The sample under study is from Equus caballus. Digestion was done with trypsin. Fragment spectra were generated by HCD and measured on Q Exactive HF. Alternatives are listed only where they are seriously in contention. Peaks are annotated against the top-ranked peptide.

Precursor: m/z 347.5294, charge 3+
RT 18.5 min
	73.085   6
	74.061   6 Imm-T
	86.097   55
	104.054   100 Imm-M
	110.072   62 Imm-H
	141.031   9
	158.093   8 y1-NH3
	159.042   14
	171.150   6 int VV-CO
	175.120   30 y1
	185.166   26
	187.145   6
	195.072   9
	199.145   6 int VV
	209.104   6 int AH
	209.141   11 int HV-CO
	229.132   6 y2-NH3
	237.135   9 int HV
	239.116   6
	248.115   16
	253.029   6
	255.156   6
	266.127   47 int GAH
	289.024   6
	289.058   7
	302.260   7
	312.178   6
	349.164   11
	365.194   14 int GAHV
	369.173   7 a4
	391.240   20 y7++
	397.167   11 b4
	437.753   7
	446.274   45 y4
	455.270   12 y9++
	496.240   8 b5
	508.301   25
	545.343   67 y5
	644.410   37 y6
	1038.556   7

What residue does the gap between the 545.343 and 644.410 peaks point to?
The spacing comes out at 99.067. That corresponds to valine (V), residue mass 99.068.

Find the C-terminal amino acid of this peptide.
R = arginine.

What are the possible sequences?
#1 MGAHVVVTAR [99%]

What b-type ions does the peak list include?
b4 and b5.